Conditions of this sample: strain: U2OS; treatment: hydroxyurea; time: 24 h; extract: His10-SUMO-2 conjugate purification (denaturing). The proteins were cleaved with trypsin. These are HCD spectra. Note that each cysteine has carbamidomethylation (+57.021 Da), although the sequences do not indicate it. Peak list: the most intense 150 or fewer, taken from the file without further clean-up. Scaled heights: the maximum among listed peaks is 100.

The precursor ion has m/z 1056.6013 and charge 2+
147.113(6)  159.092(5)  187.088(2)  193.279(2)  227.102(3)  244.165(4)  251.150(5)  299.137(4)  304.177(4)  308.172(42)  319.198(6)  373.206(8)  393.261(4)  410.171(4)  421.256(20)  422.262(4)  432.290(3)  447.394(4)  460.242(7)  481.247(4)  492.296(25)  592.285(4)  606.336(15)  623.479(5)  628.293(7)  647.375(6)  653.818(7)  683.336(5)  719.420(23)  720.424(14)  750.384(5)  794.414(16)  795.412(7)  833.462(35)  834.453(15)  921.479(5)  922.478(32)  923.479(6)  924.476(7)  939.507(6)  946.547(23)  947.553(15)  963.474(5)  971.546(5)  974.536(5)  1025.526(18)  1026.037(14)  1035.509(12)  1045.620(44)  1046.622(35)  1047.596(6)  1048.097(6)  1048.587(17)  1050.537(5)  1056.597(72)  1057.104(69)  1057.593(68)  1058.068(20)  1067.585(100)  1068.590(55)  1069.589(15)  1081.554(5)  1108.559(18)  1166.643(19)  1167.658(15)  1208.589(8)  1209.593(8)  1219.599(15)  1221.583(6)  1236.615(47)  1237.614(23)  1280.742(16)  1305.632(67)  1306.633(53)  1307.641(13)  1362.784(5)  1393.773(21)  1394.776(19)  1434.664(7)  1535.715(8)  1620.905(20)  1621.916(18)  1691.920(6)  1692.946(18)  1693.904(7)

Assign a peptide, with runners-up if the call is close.
1. AVHLANLNLVPHSVAASVTAK	99%

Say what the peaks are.
y1 = 147.113; internal HL = 251.150; b3 = 308.172; y3 = 319.198; a4 = 393.261; b4 = 421.256; b4 isotope = 422.262; b5 = 492.296; b6 = 606.336; y7 = 647.375; b7 = 719.420; b7 isotope = 720.424; b8 = 833.462; b19-NH3²⁺ = 939.507; b9 = 946.547; b9 isotope = 947.553; y19²⁺ = 971.546; b20-H2O²⁺ = 974.536; b10 = 1045.620; b10 isotope = 1046.622; p-H2O²⁺ = 1047.596; p-H2O²⁺ isotope = 1048.097; p²⁺ = 1056.597; p²⁺ isotope = 1057.104; y11 = 1067.585; y11 isotope = 1068.590; y11 2nd isotope = 1069.589; y12 = 1166.643; y14 = 1393.773; y14 isotope = 1394.776; y16 = 1620.905; y16 isotope = 1621.916

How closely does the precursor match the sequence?
Against the calculated m/z of 1056.5998, the error is +1.4 ppm.